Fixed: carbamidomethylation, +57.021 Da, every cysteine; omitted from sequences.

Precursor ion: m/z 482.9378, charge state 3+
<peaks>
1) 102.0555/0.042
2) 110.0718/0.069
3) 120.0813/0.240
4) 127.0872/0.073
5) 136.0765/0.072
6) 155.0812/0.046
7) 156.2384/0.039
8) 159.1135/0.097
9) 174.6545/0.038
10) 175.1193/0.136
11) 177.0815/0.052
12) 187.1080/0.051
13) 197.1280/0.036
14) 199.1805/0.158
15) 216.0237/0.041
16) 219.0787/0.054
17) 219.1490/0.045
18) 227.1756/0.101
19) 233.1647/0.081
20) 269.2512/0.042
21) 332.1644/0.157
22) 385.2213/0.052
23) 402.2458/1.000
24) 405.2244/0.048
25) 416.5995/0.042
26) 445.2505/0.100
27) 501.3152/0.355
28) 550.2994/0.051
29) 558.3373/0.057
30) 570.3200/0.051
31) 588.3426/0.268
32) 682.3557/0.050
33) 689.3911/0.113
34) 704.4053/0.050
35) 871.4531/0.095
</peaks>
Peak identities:
y1+: 175.1193
y4+: 402.2458
y5+: 501.3152
y6+: 588.3426
y7+: 689.3911
b2+: 227.1756
b4+: 445.2505
b5+: 558.3373
y4-NH3+: 385.2213
y9-H2O+: 871.4531
a2+: 199.1805
SV-CO internal: 159.1135
SV internal: 187.1080
AM(ox) internal: 219.0787
LAM(ox) internal: 332.1644
imm E: 102.0555
Proposed peptide: LLAM(ox)LAETSVGGLR
Match probability: 99%
Modifications: oxidation on M4 | Calculated monoisotopic mass: 1445.7912 Da | Precursor error: +0.3 ppm | Measured neutral mass: 1445.792 Da | Residues whose order the peaks leave open: A3-M4, A6-E7, G11-L13

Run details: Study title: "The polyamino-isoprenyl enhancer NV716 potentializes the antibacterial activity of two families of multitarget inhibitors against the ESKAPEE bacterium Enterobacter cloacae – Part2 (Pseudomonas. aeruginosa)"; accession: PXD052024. The biological source of the sample is Pseudomonas aeruginosa BWHPSA046. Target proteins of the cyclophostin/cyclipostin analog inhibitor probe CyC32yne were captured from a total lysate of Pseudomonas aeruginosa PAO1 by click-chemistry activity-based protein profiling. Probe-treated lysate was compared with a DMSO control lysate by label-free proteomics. Recorded for this sample: strain: PAO1; material: total cell lysate; extract: streptavidin enrichment of desthiobiotin-clicked proteins. Protein digestion was performed with trypsin. Instrument for these spectra: Q Exactive Plus. Multiply charged fragments may be listed at their singly charged m/z, since the data were charge-deconvoluted.